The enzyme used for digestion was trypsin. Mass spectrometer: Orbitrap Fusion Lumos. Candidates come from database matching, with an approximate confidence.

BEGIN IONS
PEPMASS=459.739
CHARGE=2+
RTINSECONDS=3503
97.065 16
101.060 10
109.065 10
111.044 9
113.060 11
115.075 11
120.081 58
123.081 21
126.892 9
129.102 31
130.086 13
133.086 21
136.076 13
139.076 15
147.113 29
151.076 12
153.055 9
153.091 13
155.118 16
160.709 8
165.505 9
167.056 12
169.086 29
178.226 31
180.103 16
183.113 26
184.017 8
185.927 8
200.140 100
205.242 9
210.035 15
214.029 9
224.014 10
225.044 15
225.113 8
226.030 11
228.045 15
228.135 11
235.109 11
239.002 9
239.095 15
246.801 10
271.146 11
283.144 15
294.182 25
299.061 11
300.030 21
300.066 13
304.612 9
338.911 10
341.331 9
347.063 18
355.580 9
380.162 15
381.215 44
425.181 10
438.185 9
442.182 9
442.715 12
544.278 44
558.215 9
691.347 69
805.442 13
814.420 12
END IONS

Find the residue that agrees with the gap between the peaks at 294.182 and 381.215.
Between the peaks lies a gap of 87.033, matching serine (S), for which the residue mass is 87.032.

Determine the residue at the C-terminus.
K = lysine.

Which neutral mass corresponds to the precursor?
In daltons, 917.463, from (m/z − 1.00728) × 2.

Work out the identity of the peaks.
147.11 y1 +K
294.18 y2 +F
381.22 y3 +S
544.28 y4 +Y
691.35 y5 +F
228.14 b2 +NL
129.10 y1-H2O
130.09 y1-NH3
200.14 a2
120.08 imm F
136.08 imm Y

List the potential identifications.
NLFYSFK
Probability correct: 98%

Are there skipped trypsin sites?
It has none.

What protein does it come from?
Uncharacterized protein (PBANKA_0920400, A0A509AM21), residues 1181 to 1187.

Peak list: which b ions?
b2.

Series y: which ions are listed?
y1, y2, y3, y4 and y5.